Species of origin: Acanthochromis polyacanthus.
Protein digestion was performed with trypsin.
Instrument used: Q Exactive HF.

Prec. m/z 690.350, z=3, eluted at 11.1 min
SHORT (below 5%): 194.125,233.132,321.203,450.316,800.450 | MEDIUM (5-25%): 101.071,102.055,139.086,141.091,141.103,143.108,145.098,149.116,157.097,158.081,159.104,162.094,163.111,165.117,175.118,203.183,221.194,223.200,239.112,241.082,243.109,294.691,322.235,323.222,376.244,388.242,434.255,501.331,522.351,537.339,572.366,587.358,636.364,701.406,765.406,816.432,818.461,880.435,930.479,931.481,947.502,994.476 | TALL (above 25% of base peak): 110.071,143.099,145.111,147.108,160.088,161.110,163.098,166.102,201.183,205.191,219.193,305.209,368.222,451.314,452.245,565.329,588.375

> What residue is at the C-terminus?
Lysine, i.e. K.

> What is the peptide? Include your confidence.
[iTRAQ8plex]-M[Oxidation]IAEDNQEETHK[iTRAQ8plex]
Confidence: 0.99

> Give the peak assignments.
101.071	Q immonium
102.055	E immonium
110.071	H immonium
294.691	y2++
305.209	tag ion
451.314	y1
452.245	b1
501.331	b2-CH4SO
537.339	a2
565.329	b2
572.366	b3-CH4SO
588.375	y2
636.364	b3
701.406	b4-CH4SO
765.406	b4
800.450	y4-H2O
816.432	b5-CH4SO
818.461	y4
880.435	b5
930.479	y5-NH3
931.481	y5-NH3 13C
947.502	y5
994.476	b6

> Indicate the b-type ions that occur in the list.
b1, b2, b3, b4, b5 and b6.

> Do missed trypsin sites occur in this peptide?
It has none.

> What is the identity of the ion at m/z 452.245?
The ion observed at m/z 452.245 is b1. It represents the first residue (M), charge 1+.

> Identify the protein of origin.
Complexin 3b (A0A3Q1F6R4), residues 106 to 117.